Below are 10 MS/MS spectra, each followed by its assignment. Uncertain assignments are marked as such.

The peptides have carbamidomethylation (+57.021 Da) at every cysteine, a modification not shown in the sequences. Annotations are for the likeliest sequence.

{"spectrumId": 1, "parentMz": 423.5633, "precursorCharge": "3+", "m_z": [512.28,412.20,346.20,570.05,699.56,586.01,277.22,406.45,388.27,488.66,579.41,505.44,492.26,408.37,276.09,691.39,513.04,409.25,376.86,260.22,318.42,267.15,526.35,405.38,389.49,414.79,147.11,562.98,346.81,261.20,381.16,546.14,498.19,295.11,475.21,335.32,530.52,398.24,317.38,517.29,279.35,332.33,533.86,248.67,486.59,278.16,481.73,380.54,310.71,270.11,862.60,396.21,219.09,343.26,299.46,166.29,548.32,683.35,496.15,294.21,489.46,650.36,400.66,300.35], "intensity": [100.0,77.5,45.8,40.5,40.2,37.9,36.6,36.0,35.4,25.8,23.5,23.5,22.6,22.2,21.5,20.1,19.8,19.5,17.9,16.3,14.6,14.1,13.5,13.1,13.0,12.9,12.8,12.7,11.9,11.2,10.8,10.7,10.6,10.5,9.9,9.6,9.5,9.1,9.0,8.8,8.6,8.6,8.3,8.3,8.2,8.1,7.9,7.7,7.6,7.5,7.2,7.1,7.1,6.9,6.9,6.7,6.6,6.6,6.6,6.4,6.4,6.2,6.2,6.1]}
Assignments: no ion series assigned
Peptide candidates: not identified

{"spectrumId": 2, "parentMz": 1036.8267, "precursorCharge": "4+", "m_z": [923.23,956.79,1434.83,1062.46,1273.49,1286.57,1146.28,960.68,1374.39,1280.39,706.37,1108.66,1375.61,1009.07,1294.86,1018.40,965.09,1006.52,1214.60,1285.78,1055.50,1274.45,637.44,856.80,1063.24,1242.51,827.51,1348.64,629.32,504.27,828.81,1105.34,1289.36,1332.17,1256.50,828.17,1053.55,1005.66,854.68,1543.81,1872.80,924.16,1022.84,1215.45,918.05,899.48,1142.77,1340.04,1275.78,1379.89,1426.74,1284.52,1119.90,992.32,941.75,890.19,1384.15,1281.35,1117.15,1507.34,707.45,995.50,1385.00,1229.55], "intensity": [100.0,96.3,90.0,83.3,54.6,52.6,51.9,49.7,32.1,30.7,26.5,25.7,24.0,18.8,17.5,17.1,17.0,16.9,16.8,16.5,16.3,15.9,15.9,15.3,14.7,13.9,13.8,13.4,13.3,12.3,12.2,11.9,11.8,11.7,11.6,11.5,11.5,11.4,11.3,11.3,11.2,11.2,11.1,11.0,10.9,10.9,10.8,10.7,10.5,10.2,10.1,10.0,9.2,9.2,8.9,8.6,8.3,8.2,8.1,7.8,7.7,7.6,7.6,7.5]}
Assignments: no ion series assigned
Peptide candidates: unassigned

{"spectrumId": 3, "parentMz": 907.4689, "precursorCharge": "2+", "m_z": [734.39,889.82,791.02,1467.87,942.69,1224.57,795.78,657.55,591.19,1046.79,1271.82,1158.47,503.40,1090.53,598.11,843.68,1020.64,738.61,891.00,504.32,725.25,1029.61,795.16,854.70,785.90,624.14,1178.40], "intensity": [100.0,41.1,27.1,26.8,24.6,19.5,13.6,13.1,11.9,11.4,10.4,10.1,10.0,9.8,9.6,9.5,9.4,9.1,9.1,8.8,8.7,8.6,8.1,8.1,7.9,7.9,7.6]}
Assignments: no ion series assigned
Peptide candidates: not identified

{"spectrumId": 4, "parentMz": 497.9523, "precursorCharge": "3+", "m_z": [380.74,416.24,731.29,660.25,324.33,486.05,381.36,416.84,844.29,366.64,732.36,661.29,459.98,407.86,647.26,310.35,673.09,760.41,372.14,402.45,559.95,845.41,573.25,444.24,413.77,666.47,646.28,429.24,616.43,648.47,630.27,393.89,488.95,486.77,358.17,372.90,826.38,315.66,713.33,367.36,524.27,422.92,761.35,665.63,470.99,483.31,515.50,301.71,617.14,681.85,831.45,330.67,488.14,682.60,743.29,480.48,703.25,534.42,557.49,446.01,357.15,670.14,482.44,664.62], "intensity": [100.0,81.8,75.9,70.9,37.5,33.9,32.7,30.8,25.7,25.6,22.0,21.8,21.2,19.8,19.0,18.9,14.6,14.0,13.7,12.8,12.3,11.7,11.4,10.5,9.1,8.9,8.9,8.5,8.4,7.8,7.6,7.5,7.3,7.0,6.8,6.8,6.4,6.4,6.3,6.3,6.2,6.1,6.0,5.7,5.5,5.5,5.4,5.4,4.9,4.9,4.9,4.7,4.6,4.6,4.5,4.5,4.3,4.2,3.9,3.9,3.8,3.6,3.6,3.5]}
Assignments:
mz,ion
444.24,y4
573.25,y5
660.25,y6
330.67,y6++
731.29,y7
366.64,y7++
844.29,y8
681.85,y12++
429.24,b3
647.26,b5
324.33,b5++
760.41,b6
380.74,b6++
831.45,b7
416.24,b7++
459.98,b8++
524.27,b9++
559.95,b10++
616.43,b11++
413.77,y8-H2O++
372.14,b6-NH3++ or b6-H2O++
673.09,b12++ or y12-H2O++
661.29,y6 isotope
732.36,y7 isotope
761.35,b6 isotope
845.41,y8 isotope
Peptide candidates: {"KYHAFLASEAIIK isolated at M+1": 0.90}
Cleavages seen: 9 of 12

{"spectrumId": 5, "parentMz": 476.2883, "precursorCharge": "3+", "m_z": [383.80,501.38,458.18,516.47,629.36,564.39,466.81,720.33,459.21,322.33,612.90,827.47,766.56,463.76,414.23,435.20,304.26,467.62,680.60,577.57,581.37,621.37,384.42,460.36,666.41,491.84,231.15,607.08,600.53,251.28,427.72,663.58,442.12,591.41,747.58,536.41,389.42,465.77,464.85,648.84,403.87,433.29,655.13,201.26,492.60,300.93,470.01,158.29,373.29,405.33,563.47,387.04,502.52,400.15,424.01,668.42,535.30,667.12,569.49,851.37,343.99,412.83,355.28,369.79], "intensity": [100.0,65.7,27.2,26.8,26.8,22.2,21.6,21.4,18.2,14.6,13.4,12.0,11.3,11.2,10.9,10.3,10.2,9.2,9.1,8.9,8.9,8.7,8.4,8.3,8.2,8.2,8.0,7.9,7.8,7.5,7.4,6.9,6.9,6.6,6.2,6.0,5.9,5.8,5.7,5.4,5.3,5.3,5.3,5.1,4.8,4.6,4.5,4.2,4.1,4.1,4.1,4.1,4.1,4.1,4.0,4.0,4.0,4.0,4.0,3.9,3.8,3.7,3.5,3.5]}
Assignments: no ion series assigned
Peptide candidates: unassigned

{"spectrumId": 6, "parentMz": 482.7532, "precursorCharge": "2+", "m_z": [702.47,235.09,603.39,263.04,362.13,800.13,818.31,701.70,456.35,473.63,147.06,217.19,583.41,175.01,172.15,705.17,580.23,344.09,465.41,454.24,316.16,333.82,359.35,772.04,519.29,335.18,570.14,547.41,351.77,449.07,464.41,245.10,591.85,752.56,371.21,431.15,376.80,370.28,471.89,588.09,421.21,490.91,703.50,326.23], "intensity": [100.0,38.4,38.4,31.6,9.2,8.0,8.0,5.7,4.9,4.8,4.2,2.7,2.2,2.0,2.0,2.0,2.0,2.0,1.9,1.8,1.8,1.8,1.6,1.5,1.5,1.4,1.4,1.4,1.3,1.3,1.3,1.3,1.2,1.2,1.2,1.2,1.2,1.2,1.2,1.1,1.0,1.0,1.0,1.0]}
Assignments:
mz,ion
147.06,y1
603.39,y5
702.47,y6
263.04,b2
362.13,b3
818.31,b7
800.13,b7-H2O
235.09,a2
473.63,precursor-H2O++
703.50,y6 isotope
Peptide candidates: {"DFVDEVIK": 0.90}
Cleavages seen: 3 of 7

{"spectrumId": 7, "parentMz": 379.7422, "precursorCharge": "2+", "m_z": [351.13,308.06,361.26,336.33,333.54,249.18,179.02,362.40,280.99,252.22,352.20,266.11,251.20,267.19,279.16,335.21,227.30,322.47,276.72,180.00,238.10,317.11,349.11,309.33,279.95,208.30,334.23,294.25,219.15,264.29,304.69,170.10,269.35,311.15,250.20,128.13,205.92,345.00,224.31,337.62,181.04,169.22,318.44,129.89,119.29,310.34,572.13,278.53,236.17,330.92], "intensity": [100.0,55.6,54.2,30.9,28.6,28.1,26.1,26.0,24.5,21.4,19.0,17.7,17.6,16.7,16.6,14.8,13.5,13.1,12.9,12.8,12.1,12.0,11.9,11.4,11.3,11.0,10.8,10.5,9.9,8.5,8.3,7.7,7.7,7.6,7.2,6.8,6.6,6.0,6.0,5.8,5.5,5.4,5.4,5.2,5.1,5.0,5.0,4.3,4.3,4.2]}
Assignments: no ion series assigned
Peptide candidates: none found

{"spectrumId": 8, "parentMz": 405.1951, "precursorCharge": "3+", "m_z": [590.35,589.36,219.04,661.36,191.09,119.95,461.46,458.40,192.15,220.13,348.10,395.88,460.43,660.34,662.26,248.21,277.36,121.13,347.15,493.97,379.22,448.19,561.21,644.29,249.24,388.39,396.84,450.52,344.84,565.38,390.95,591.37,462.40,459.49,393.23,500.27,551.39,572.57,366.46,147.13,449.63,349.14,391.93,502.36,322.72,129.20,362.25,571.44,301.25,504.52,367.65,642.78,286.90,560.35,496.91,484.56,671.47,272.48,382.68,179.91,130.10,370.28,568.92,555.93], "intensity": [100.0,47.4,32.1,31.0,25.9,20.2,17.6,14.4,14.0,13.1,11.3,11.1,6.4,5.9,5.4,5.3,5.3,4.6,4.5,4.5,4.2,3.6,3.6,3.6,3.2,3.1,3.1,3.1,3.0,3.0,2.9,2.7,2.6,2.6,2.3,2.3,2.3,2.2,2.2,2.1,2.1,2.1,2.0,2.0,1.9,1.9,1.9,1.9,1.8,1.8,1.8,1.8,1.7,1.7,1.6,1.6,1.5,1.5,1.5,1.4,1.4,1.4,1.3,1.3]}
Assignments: no ion series assigned
Peptide candidates: no peptide assigned

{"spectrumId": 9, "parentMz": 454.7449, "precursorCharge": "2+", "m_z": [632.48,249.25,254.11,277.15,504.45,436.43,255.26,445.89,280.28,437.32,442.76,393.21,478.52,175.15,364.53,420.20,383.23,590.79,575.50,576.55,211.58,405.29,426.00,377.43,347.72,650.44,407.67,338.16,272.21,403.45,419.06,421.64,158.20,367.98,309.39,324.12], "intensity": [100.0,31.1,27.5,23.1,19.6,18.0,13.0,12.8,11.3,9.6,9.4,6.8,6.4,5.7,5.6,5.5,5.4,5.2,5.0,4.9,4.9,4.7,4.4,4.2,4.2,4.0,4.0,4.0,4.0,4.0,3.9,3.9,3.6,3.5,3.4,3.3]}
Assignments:
mz,ion
175.15,y1
403.45,y3
504.45,y4
575.50,y5
632.48,y6
277.15,b2
405.29,b4
158.20,y1-NH3
272.21,y2-H2O
249.25,a2
445.89,precursor-H2O++
Peptide candidates: {"YLGATLDR": 0.85}
Cleavages seen: 5 of 7

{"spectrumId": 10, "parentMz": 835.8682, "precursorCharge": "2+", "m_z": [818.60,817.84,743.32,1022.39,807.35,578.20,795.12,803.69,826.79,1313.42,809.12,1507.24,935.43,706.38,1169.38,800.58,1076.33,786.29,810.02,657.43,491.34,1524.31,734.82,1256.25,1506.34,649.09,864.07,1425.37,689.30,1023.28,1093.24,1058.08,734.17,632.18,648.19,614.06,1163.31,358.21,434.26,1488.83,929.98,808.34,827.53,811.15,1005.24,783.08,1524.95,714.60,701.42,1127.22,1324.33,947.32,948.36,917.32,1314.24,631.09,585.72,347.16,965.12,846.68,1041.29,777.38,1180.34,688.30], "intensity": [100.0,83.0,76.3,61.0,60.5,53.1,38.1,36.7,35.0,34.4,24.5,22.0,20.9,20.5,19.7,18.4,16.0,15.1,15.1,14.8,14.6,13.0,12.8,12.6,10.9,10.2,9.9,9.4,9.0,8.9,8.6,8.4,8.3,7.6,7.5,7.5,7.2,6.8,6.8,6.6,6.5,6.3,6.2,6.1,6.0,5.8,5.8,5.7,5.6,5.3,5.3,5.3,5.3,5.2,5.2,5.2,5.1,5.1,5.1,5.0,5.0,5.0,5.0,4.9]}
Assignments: no ion series assigned
Peptide candidates: no reliable match

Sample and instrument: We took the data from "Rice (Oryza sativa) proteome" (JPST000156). Material from Oryza sativa was analysed. Shotgun proteogenomics of undifferentiated cultured rice cells to build a proteome database that maps peptides to the rice genome and finds novel gene features. Tryptic digests were analysed unfractionated or after strong cation exchange or isoelectric focusing fractionation. The sample was digested using trypsin. Data acquired on LTQ Orbitrap. Fragments were measured at unit resolution, so match them within 0.5 m/z.